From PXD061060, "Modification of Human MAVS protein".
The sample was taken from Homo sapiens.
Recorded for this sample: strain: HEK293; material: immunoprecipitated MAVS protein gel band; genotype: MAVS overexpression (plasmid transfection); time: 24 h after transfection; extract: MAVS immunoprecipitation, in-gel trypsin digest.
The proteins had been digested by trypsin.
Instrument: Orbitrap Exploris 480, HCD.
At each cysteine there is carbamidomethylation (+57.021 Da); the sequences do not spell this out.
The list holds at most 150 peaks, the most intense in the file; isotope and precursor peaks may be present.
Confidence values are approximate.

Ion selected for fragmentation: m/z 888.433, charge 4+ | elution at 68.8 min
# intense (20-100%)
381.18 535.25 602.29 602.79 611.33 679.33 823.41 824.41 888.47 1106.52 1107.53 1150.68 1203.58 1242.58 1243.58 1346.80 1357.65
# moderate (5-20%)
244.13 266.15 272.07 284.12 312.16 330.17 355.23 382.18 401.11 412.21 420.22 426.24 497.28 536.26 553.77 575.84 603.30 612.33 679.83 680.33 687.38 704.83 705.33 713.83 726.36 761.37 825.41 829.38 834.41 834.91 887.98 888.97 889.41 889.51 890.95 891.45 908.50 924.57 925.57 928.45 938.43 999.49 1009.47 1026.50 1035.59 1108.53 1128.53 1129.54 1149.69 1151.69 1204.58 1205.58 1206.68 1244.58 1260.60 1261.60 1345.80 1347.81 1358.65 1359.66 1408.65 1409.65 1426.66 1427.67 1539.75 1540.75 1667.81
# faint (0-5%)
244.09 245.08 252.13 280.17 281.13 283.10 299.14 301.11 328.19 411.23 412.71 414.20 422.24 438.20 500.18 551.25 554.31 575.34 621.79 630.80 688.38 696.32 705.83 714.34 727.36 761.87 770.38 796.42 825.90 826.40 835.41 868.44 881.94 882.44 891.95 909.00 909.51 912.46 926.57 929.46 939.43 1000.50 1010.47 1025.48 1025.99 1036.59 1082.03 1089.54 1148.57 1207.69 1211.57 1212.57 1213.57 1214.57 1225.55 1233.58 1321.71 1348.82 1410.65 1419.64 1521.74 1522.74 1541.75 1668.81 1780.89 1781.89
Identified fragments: {"244.09": "int(EN)", "244.13": "y2", "252.13": "int(PGP)", "266.15": "int(PPA)", "281.13": "int(NPS-H2O)", "283.10": "int(EGN-H2O)", "284.12": "int(PAD)", "299.14": "int(NPS)", "301.11": "int(EGN)", "355.23": "int(IQL)", "381.18": "int(PPAD)", "382.18": "int(PPAD) M+1", "412.21": "y8++", "412.71": "y8++ M+1", "414.20": "int(VAEN)", "420.22": "int(PGPPA)", "426.24": "int(PSIQ)", "497.28": "y4", "535.25": "int(PGPPAD)", "536.26": "int(PGPPAD) M+1", "553.77": "y11++", "602.29": "y12++", "602.79": "y12++ M+1", "603.30": "y12++ M+2", "611.33": "y6", "612.33": "y6 M+1", "621.79": "b12++", "630.80": "y13++", "679.33": "y14++", "679.83": "y14++ M+1", "680.33": "y14++ M+2", "704.83": "b14-H2O++", "705.33": "b14-H2O++ M+1", "705.83": "b14-H2O++ M+2", "713.83": "b14++", "714.34": "b14++ M+1", "726.36": "y7", "727.36": "y7 M+1", "761.37": "b15-H2O++", "761.87": "b15-H2O++ M+1", "770.38": "b15++", "823.41": "y8", "824.41": "y8 M+1", "825.41": "y8 M+2", "825.90": "b16-NH3++", "826.40": "b16-NH3++ M+1", "829.38": "b8", "834.41": "b16++", "834.91": "b16++ M+1", "835.41": "b16++ M+2", "881.94": "b17-H2O++", "882.44": "b17-NH3++", "890.95": "b17++", "891.45": "b17++ M+1", "891.95": "b17++ M+2", "928.45": "b9", "929.46": "b9 M+1", "938.43": "y9", "939.43": "y9 M+1", "999.49": "b10", "1000.50": "b10 M+1", "1009.47": "y10", "1010.47": "y10 M+1", "1106.52": "y11", "1107.53": "y11 M+1", "1108.53": "y11 M+2", "1128.53": "b11", "1129.54": "b11 M+1", "1203.58": "y12", "1204.58": "y12 M+1", "1205.58": "y12 M+2", "1214.57": "a12", "1225.55": "b12-NH3", "1242.58": "b12", "1243.58": "b12 M+1", "1244.58": "b12 M+2", "1260.60": "y13", "1261.60": "y13 M+1", "1357.65": "y14", "1358.65": "y14 M+1", "1359.66": "y14 M+2", "1408.65": "b14-H2O", "1409.65": "b14-H2O M+1", "1410.65": "b14-H2O M+2", "1426.66": "b14", "1427.67": "b14 M+1", "1521.74": "b15-H2O", "1522.74": "b15-H2O M+1", "1539.75": "b15", "1540.75": "b15 M+1", "1541.75": "b15 M+2", "1667.81": "b16", "1668.81": "b16 M+1", "1780.89": "b17", "1781.89": "b17 M+1"}
Plausible peptides:
  SEGTFGIHVAENPSIQLLEGNPGPPADPDGGPRPQ	very strong
Elemental formula: C154H236N44O53
Theoretical neutral mass: 3549.7124 Da
Bonds covered: 20 of 34
Source protein: Mitochondrial antiviral-signaling protein (MAVS, Q7Z434)
Organism: Homo sapiens
Precursor neutral mass: 3549.703 Da
Order not fixed by the main ion series: S1-H8, P13-S14, L18-N21, P32-R33, P34-Q35